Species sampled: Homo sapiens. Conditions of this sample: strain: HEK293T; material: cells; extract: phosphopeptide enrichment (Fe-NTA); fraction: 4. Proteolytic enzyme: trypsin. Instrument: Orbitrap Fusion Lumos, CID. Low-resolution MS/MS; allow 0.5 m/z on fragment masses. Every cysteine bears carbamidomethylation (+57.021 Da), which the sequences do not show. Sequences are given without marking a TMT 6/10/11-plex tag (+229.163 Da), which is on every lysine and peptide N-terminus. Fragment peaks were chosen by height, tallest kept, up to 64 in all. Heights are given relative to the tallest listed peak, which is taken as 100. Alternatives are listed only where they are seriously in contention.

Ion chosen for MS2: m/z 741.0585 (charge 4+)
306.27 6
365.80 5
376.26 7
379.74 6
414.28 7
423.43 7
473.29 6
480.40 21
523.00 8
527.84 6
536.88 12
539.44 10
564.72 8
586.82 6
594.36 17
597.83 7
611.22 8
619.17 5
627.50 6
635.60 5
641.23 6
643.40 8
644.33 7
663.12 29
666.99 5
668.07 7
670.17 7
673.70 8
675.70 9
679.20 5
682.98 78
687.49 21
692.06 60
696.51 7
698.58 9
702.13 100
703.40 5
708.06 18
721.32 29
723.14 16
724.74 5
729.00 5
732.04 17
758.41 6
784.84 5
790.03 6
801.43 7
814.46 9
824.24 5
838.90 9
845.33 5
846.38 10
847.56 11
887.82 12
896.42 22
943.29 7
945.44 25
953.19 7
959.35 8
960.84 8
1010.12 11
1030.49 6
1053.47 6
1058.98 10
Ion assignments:
814.46 y11++
887.82 y12++
945.44 y13++
1030.49 y15++
687.49 y15+++
1058.98 y16++
611.22 b3
758.41 b4
845.33 b5
536.88 b8++
594.36 b9++
846.38 b11++
564.72 b11+++
838.90 y12-H3PO4++
896.42 y13-H3PO4++
1010.12 y16-H3PO4++
1053.47 y17-H3PO4++
480.40 b7++ or y7++
959.35 y7 or b7
ID: HEDFSGGIDFKGS(+79.97)SDDEEES(+79.97)R
ID confidence: low
Close rivals: HEDFSGGIDFKGSS(+79.97)DDEEES(+79.97)R [low]; HEDFSGGIDFKGS(+79.97)S(+79.97)DDEEESR [very low]
Protein: ATPase family AAA domain-containing protein 5 (ATAD5, Q96QE3)
Protein's organism: Homo sapiens
Measured neutral mass: 2960.205 Da